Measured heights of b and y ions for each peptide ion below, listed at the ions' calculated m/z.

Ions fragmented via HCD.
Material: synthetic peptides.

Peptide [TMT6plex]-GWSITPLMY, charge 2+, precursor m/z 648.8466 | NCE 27
[182.081, 0.11] <y1>
[313.122, 0.27] <y2>
[426.206, 0.01] <y3>
[473.271, 0.01] <b2>
[523.258, 0.25] <y4>
[560.303, 0.05] <b3>
[624.306, 0.03] <y5>
[673.387, 0.23] <b4>
[774.435, 1.00] <b5>
[984.572, 0.97] <b7>
[1115.612, 0.14] <b8>

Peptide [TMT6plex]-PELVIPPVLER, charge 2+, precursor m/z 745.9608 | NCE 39
[175.119, 0.50] <y1>
[304.162, 0.04] <y2>
[417.246, 0.06] <y3>
[456.266, 0.51] <b2>
[516.314, 0.01] <y4>
[569.350, 0.63] <b3>
[613.367, 0.06] <y5>
[668.418, 1.00] <b4>
[710.420, 0.65] <y6>
[781.502, 0.77] <b5>
[823.504, 0.21] <y7>
[922.572, 0.21] <y8>
[1035.656, 0.27] <y9>
[1074.676, 0.02] <b8>
[1164.699, 0.09] <y10>

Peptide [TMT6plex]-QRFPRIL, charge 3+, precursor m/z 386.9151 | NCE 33
[120.081, 0.56] <Imm-F>
[132.102, 0.18] <y1>
[245.186, 0.05] <y2>
[249.674, 0.08] <y4 2+>
[257.669, 0.62] <b2 2+>
[323.208, 0.03] <y5 2+>
[331.203, 0.31] <b3 2+>
[358.229, 0.31] <b1>
[379.729, 0.08] <b4 2+>
[401.287, 0.15] <y3>
[457.780, 0.10] <b5 2+>
[498.340, 1.00] <y4>
[514.330, 0.03] <b2>
[645.408, 0.31] <y5>
[758.451, 0.03] <b4>

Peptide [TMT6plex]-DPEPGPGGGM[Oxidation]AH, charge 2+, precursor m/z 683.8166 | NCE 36
[156.077, 1.00] <y1>
[227.114, 0.31] <y2>
[345.197, 0.84] <b1>
[374.149, 0.05] <y3>
[442.250, 0.04] <b2>
[571.292, 0.87] <b3>
[642.266, 0.10] <y7>
[668.345, 0.05] <b4>
[725.367, 0.31] <b5>
[796.341, 0.24] <y9>
[879.441, 0.10] <b7>
[936.462, 0.10] <b8>
[993.484, 0.29] <b9>
[1022.436, 0.12] <y11>
[1140.519, 0.10] <b10>
[1211.556, 0.13] <b11>

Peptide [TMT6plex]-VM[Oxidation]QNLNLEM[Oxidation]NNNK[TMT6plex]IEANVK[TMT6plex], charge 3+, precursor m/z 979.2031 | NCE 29
[329.239, 0.80] <b1>
[376.276, 1.00] <y1>
[475.344, 0.33] <y2>
[476.274, 0.20] <b2>
[589.387, 0.33] <y3>
[604.333, 0.13] <b3>
[630.408, 0.20] <y7 2+>
[660.424, 0.67] <y4>
[687.429, 0.27] <y8 2+>
[718.376, 0.13] <b4>
[744.451, 0.27] <y9 2+>
[789.467, 0.73] <y5>
[801.472, 0.27] <y10 2+>
[831.460, 0.13] <b5>
[874.990, 0.20] <y11 2+>
[902.551, 0.53] <y6>
[939.511, 0.20] <y12 2+>
[945.503, 0.20] <b6>
[996.053, 0.13] <y13 2+>
[1017.529, 0.13] <b13 2+>
[1053.075, 0.13] <y14 2+>
[1058.587, 0.20] <b7>
[1109.617, 0.13] <y15 2+>
[1138.593, 0.07] <b15 2+>
[1187.629, 0.20] <b8>
[1230.668, 0.07] <y17 2+>
[1259.809, 0.13] <y7>
[1280.667, 0.07] <b18 2+>
[1304.185, 0.07] <y18 2+>